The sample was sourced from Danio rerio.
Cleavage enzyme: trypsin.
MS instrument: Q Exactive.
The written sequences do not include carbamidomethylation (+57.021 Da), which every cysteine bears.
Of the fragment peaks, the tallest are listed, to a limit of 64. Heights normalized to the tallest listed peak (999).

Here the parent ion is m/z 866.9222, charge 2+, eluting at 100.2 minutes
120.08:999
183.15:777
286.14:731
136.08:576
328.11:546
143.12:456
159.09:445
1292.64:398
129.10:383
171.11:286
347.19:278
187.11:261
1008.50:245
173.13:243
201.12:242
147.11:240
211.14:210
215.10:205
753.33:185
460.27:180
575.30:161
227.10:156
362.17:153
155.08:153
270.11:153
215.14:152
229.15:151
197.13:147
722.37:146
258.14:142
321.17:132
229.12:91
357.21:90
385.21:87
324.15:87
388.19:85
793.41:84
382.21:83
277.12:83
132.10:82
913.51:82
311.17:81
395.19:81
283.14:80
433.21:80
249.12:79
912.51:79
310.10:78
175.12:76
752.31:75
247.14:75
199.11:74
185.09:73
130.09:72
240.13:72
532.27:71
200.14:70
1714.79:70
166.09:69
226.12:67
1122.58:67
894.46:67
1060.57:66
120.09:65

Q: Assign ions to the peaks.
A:
120.08 imm F
129.10 y1-H2O
130.09 y1-NH3
147.11 y1
258.14 y2-H2O
310.10 b3-H2O
328.11 b3
347.19 y3
382.21 int(PIGN)
460.27 y4
575.30 y5
722.37 y6
793.41 y7
894.46 y8
1008.50 y9
1292.64 y12

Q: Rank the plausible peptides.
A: DDPIGNLNTAFDIAEK (98%)

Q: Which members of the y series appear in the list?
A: y1, y3, y4, y5, y6, y7, y8, y9 and y12.